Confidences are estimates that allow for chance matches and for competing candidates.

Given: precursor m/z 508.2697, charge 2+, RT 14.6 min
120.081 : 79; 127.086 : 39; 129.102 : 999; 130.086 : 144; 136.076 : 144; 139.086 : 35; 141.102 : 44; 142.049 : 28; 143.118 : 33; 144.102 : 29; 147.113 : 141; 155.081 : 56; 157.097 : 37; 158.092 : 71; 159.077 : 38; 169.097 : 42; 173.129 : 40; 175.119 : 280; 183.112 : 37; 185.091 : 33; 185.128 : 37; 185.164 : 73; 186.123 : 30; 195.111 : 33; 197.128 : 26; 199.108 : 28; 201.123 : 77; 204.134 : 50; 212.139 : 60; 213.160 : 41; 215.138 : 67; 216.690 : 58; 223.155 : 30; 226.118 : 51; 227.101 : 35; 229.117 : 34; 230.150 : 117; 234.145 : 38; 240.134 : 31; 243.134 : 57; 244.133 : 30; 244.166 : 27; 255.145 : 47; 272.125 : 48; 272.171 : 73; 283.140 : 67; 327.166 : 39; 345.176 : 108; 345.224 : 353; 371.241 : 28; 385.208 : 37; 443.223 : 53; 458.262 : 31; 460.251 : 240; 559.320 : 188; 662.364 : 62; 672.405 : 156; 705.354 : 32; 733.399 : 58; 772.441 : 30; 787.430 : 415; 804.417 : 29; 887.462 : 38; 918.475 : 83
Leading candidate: PGQAYQVPR
Confidence in the match: confident, 99%
Elemental formula: C45H70N14O13
Error: +0.2 ppm
Intensity explained: 18%
Bonds covered: 7 of 8
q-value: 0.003
Measured neutral mass: 1014.525 Da
Stretches of unproven order: Y5-Q6
Ions assigned:
127.086  a2
136.076  imm(Y)
155.081  b2
158.092  y1-NH3
175.119  y1
255.145  a3
272.171  y2
283.140  b3
371.241  y3
662.364  y5
733.399  y6
918.475  y8

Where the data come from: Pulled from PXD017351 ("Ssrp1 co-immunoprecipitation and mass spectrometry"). The sample derives from Mus musculus. Anti-HA magnetic bead immunoprecipitation from cell lysates, SDS elution, SDS-PAGE, digestion and labelling; EASY-nLC 1200 coupled to Q Exactive HF-X; searched with Proteome Discoverer 2.2. Sample conditions: strain: E14 embryonic stem cells; material: cells; treatment: control: 3HA tag only (empty pCAG-3HA); extract: anti-HA immunoprecipitation. Cleavage enzyme: trypsin. Fragmentation mode: HCD.